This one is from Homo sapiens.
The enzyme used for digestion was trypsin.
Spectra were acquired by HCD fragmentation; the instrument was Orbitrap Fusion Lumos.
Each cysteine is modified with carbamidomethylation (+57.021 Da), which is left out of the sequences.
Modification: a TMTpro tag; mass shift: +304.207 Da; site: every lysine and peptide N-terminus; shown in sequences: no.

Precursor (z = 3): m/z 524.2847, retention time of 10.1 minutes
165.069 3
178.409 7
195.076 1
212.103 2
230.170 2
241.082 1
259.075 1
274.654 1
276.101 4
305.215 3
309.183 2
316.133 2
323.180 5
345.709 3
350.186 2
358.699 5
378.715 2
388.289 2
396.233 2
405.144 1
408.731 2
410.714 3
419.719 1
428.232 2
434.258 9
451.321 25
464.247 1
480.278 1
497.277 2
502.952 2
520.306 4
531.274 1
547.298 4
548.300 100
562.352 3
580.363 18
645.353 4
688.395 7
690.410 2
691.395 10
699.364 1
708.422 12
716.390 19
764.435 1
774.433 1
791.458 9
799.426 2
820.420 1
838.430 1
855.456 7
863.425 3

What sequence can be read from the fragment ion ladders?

Precursor at m/z 524.2847 and 3+, hence neutral mass 1569.832 Da.

For the y series, read from the C-terminus and start from water plus a proton (19.018):
y1 451.321: +432.303 = K(+304.21)
y2 580.363: +129.042 = E
y3 708.422: +128.059 = Q
y4 855.456: +147.034 = M(+15.99)
MH+ exceeds the last y ion by 715.38, corresponding to a stretch of undetermined residues

The b ions, taken from the N-terminus, build up from a proton (1.007):
b1 434.258: +433.251 = E with the terminal +304.21
b2 548.300: +114.042 = N
b3 645.353: +97.053 = P
b4 716.390: +71.037 = A
b5 863.425: +147.035 = M(+15.99)
Last b ion to whole peptide (MH+, less water): 689.40 = a stretch of undetermined residues

The spectrum matches ENPAM[Oxidation]QEK, whose calculated mass is 1569.832 Da.

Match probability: 99%
Fragment ions: {"548.300": "b2+", "451.321": "y1+", "716.390": "b4+", "580.363": "y2+", "708.422": "y3+", "691.395": "y3-NH3+", "434.258": "b1+", "791.458": "y4-CH4SO+", "688.395": "a4+", "855.456": "y4+", "276.101": "internal M[Oxidation]Q", "645.353": "b3+", "520.306": "a2+", "345.709": "y3-H2O++", "863.425": "b5+", "562.352": "y2-H2O+", "305.215": "whole tag", "690.410": "y3-H2O+", "428.232": "y4++", "316.133": "internal PAM[Oxidation]", "799.426": "b5-CH4SO+", "212.103": "internal NP", "396.233": "y4-CH4SO++", "502.952": "prec-CH4SO+++", "699.364": "b4-NH3+", "405.144": "internal M[Oxidation]QE", "531.274": "b2-NH3+", "419.719": "y4-NH3++", "838.430": "y4-NH3+"}